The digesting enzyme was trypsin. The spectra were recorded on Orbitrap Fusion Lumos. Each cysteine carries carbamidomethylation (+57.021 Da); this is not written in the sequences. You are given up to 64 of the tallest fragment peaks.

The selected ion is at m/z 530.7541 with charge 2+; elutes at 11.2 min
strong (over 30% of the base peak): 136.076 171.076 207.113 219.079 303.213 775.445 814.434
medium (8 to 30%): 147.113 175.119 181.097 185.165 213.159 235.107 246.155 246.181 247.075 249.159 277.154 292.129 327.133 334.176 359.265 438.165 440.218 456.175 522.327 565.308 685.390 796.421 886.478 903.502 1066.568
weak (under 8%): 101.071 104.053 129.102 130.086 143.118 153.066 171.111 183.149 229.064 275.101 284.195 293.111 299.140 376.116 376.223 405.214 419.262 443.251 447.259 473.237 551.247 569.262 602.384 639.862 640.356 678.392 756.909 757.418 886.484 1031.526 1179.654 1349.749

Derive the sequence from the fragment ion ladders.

Precursor m/z 530.7541, charge 2+, neutral mass 1059.494 Da.

With water plus a proton (19.018) as the starting point, the y ladder from the C-terminus reads:
y1 147.113: +128.095 = K
y2 246.181: +99.068 = V
y3 359.265: +113.084 = L/I
y4 522.327: +163.062 = Y
y5 685.390: +163.063 = Y
y6 814.434: +129.044 = E
Taking the last y ion from MH+ leaves 246.07 = tentatively D + M, order unknown

b series (read from the N-terminus; start 1.007, a proton):
b2 247.075: +246.068 = tentatively D + M, order unknown
b3 376.116: +129.041 = E

Result: [246.068]EYYLVK, incomplete where a mass is shown. L = Leu or Ile.

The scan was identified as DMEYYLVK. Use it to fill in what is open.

DM accounts for the 246.068 gap (calc. 246.067).
The peptide's calculated mass is 1059.495 Da.

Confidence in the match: firm, 99%
Marked peaks:
104.053: imm M
129.102: y1-H2O
130.086: y1-NH3
136.076: imm Y
147.113: y1
219.079: a2
229.064: b2-H2O
246.181: y2
247.075: b2
359.265: y3
376.116: b3
376.223: int YLV
438.165: int EYY-H2O
440.218: int YYL
456.175: int EYY
473.237: y7 2+
522.327: y4
569.262: int EYYL
685.390: y5
796.421: y6-H2O
814.434: y6